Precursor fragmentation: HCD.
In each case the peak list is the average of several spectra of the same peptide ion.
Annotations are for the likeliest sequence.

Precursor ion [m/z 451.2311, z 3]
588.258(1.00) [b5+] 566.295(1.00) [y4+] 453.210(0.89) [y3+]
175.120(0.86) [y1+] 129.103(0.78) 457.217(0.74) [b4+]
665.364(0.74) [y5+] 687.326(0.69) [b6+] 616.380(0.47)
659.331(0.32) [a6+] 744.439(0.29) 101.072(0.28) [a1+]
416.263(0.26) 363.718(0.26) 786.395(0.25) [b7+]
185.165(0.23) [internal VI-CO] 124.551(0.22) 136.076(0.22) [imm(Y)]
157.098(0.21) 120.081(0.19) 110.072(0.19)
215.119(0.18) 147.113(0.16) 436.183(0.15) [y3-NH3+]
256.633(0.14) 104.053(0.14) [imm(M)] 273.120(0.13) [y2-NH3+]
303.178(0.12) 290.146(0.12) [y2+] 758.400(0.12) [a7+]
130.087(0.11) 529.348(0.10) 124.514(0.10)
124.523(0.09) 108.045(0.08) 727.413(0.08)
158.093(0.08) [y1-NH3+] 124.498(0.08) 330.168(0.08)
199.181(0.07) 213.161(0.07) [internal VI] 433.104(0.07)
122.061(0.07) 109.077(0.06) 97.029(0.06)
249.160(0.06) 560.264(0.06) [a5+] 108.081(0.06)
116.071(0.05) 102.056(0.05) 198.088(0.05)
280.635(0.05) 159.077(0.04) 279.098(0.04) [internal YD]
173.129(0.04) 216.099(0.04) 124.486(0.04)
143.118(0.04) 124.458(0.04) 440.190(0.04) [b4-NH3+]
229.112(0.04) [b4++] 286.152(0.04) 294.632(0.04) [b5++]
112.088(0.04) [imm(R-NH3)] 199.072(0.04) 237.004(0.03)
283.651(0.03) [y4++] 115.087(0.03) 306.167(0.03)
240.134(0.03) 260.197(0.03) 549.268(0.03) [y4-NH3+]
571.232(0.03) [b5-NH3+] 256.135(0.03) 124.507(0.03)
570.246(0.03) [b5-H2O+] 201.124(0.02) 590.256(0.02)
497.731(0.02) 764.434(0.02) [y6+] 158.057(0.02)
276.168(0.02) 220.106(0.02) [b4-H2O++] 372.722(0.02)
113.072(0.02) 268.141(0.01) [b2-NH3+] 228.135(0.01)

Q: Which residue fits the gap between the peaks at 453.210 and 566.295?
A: Subtraction gives 113.085, which matches the residue mass of leucine or isoleucine (L/I) (113.084).

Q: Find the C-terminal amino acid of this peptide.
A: That is arginine (R).

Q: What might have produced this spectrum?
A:
1. QRGDMVVIYDR (0.99)

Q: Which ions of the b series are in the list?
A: b4, b5, b6 and b7.

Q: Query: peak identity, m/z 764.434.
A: m/z 764.434, ion y6+, the last 6 residues (VVIYDR), charge 1+.

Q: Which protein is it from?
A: Coupling protein TraD (traD, P09130), residues 211 to 221.

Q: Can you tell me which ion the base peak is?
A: m/z 588.258, ion b5+, the first 5 residues (QRGDM), charge 1+.